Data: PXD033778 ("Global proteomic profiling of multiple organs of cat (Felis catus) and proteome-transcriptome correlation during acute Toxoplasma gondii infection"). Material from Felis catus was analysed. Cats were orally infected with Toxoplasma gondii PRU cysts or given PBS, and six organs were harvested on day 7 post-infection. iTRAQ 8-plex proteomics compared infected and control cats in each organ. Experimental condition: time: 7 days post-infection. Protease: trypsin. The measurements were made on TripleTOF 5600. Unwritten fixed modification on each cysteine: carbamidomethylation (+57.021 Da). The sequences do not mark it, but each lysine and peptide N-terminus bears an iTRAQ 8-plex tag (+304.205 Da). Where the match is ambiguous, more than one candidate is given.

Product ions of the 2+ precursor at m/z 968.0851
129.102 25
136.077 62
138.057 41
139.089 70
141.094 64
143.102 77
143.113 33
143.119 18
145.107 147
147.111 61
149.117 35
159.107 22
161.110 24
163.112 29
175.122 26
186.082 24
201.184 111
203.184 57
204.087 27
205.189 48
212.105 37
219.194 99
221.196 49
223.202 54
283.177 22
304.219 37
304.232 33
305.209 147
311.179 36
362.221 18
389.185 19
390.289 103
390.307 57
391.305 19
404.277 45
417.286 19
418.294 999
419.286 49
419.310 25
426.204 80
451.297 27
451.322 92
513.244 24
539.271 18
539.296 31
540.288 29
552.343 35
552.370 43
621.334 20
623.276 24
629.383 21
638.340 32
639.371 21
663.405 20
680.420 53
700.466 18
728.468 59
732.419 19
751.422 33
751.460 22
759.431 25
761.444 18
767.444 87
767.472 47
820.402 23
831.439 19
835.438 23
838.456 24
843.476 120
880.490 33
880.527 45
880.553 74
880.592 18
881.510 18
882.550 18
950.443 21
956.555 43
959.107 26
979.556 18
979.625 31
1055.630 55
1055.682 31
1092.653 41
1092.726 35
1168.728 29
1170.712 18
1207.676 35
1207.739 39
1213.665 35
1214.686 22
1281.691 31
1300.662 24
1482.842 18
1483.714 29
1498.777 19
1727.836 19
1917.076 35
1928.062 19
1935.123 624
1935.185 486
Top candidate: LPNVDLVLSQTK [0.99]
Calculated mass: 1934.1662 Da
Bond coverage: 10 of 11
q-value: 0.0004
From protein: Laminin subunit beta 3 (LAMB3, A0ABI7W7U6)
Protein positions: 942-953
Taxon: Felis catus
Neutral mass: 1934.156 Da
Ion assignments: 418.294 b1, 305.209 intact tag, 843.476 b5, 451.322 y1, 767.444 y4, 880.553 y5, 728.468 b4, 390.307 a1, 1055.630 b7, 680.420 y3, 552.370 y2, 956.555 b6, 1207.739 y8, 979.625 y6, 1168.728 b8, 759.431 y11^2+, 629.383 b3, 663.405 y3-17, 700.466 a4